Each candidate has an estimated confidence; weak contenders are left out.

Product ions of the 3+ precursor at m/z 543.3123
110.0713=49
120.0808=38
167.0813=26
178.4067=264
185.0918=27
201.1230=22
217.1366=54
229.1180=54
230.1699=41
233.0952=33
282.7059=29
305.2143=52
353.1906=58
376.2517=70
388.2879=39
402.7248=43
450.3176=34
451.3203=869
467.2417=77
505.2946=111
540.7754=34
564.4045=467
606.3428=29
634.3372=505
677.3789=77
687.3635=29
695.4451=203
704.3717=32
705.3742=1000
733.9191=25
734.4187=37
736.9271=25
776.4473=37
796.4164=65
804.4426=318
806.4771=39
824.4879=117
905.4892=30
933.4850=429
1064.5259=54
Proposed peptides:
1) [+304.2071]-AEEAVEMLK[+304.2071] 99%
Monoisotopic mass: 1626.9148 Da; Precursor error: +0.2 ppm; Share of listed intensity explained: 82%; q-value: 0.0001; Precursor neutral mass: 1626.915 Da
Fragment ions:
451.3203,y1
564.4045,y2
282.7059,y2²⁺
695.4451,y3
824.4879,y4
376.2517,b1
505.2946,b2
634.3372,b3
705.3742,b4
804.4426,b5
933.4850,b6
1064.5259,b7
806.4771,y4-H2O
687.3635,b4-H2O
606.3428,a3
677.3789,a4
776.4473,a5
905.4892,a6
201.1230,VE-CO internal
229.1180,VE internal
305.2143,cleaved tag

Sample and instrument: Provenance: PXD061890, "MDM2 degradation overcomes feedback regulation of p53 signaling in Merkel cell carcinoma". Species: Homo sapiens. The enzyme used for digestion was trypsin. Fragmentation: HCD; instrument: Orbitrap Fusion Lumos.